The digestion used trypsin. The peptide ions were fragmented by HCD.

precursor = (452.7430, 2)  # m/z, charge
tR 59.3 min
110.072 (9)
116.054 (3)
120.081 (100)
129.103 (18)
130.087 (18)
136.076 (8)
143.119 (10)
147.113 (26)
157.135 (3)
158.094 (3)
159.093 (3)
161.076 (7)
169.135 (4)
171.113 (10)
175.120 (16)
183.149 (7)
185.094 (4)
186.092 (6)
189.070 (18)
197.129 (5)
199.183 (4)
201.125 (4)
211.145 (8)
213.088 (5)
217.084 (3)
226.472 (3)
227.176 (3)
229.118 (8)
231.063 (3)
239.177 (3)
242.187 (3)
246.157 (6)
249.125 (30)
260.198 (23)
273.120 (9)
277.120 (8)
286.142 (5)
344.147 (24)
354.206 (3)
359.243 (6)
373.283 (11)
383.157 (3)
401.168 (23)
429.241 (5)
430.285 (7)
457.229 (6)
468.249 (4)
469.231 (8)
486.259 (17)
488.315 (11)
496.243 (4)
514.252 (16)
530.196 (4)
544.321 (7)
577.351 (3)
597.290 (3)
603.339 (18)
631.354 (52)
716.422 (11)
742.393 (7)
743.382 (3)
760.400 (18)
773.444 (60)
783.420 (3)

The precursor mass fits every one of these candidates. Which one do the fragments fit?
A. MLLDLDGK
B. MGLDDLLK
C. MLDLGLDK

B, peptide MGLDDLLK.

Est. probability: 99%
Marked peaks: 147.113 is y1 +K, 260.198 is y2 +L, 373.283 is y3 +L, 488.315 is y4 +D, 603.339 is y5 +D, 716.422 is y6 +L, 773.444 is y7 +G, 189.070 is b2 +MG, 129.103 is y1-H2O, 130.087 is y1-NH3, 242.187 is y2-H2O, 161.076 is a2, 286.142 is internal GLD, 344.147 is internal LDD, 401.168 is internal GLDD, 457.229 is internal LDDL